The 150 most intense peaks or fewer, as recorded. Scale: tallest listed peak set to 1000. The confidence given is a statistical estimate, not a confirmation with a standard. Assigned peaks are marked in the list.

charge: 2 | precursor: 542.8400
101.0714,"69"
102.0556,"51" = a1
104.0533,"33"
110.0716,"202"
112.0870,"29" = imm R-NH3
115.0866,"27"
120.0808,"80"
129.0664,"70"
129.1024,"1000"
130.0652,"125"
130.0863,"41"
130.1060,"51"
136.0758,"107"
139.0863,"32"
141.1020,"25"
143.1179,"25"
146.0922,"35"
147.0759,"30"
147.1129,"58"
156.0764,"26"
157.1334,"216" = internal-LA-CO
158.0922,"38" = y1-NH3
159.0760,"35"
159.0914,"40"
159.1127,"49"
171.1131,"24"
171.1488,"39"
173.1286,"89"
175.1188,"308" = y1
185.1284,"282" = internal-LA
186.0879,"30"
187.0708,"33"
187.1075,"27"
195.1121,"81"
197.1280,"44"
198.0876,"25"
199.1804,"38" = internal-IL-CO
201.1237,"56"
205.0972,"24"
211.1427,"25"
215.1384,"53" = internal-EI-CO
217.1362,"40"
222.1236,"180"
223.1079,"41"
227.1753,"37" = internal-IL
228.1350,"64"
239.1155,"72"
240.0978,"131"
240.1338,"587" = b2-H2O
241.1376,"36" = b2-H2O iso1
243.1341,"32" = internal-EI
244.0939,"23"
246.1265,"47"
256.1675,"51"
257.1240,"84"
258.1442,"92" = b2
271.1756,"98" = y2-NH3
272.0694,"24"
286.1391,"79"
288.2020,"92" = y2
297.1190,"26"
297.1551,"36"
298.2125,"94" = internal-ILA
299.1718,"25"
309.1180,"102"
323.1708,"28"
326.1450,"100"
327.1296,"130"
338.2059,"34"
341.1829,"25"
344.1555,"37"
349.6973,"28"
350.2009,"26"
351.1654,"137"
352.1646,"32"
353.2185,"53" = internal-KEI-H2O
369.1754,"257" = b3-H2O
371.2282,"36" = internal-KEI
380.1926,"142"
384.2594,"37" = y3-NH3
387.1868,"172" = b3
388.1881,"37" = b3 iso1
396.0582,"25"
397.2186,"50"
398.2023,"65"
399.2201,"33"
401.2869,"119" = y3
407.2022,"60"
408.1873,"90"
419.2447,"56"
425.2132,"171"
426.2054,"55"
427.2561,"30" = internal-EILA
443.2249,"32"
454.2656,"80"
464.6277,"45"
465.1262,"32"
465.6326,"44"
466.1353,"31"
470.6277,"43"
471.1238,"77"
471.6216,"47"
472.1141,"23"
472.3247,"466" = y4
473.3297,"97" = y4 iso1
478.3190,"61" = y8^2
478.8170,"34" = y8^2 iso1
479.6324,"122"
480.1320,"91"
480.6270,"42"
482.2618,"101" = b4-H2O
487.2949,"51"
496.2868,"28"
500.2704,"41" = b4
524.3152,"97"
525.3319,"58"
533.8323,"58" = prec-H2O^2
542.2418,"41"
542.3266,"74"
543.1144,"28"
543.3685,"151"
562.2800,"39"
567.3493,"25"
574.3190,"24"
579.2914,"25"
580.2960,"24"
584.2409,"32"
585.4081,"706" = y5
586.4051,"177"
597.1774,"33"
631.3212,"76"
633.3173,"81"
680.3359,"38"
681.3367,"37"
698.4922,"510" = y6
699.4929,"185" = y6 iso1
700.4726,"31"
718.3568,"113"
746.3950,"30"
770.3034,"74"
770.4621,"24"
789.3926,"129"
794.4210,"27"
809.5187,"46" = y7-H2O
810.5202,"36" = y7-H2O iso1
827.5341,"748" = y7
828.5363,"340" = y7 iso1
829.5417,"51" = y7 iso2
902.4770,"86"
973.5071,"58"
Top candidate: EKEILAILR
Probability: 99%
Other candidates: nothing close
Modifications: none; Share of listed intensity explained: 46%; Backbone bonds with an ion: 8 of 8; Measured neutral mass: 1083.665 Da; Order not shown by the fragments: none

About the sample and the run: The proteins had been digested by trypsin. Fragmentation by HCD; spectra measured on Q Exactive HF.